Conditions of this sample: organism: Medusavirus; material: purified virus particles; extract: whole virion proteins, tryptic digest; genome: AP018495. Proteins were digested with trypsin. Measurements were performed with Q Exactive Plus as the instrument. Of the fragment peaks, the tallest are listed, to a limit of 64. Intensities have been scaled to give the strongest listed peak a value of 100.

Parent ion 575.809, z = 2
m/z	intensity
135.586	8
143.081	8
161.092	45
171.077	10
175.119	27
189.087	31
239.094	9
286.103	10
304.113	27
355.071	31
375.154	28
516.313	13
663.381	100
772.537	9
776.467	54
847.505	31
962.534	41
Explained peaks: y1 = 175.119; y4 = 516.313; y5 = 663.381; y6 = 776.467; y7 = 847.505; y8 = 962.534; b2 = 189.087; b3 = 304.113; b4 = 375.154; b2-H2O = 171.077; b3-H2O = 286.103; a2 = 161.092
Best hit: TSDAIFEVLR
Posterior probability: 99%
Molecular formula: C51H83N13O17
Calculated mass: 1149.6030 Da
Bond coverage: 6 of 9
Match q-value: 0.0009